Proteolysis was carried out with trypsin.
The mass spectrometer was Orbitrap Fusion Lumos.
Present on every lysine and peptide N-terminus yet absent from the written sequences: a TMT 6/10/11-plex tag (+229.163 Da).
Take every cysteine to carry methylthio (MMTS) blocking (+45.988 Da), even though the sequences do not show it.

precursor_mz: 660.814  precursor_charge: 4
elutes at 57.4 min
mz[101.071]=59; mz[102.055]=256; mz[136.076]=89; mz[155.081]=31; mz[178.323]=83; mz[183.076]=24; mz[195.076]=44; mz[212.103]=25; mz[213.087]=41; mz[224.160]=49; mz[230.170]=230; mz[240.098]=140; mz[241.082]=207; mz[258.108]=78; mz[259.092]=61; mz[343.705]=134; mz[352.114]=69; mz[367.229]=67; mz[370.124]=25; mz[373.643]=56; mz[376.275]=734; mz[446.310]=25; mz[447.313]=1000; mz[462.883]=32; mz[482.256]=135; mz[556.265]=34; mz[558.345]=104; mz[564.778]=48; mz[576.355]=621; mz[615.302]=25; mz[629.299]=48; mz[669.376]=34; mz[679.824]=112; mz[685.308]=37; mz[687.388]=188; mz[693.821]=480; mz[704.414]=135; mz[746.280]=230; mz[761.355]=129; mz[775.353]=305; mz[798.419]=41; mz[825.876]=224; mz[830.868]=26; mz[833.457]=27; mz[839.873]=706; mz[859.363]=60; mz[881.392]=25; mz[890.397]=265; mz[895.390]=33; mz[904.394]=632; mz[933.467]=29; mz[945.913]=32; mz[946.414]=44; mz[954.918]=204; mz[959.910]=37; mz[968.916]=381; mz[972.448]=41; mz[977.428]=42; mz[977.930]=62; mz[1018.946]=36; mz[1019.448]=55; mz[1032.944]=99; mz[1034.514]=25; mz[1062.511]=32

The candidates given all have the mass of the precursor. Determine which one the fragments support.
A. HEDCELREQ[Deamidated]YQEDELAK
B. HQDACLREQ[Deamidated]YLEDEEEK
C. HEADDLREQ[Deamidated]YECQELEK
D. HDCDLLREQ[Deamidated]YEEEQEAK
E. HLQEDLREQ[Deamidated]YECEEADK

The peptide is HDCDLLREQ[Deamidated]YEEEQEAK (D).

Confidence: 99%
Ions assigned:
  376.275 y1+
  447.313 y2+
  224.160 y2++
  576.355 y3+
  704.414 y4+
  833.457 y5+
  367.229 b1+
  482.256 b2+
  746.280 b4+
  373.643 b4++
  859.363 b5+
  972.448 b6+
  564.778 b7++
  629.299 b8++
  693.821 b9++
  462.883 b9+++
  775.353 b10++
  839.873 b11++
  904.394 b12++
  968.916 b13++
  1032.944 b14++
  558.345 y3-H2O+
  687.388 y4-NH3+
  343.705 y4-H2O++
  556.265 b7-NH3++
  685.308 b9-NH3++
  830.868 b11-H2O++
  895.390 b12-H2O++
  959.910 b13-H2O++
  240.098 int(EQ-H2O)
  241.082 int(EQ[Deamidated]-H2O)
  258.108 int(EQ)
  259.092 int(EQ[Deamidated])
  101.071 Q immonium
  102.055 E immonium
  136.076 Y immonium
  230.170 tag ion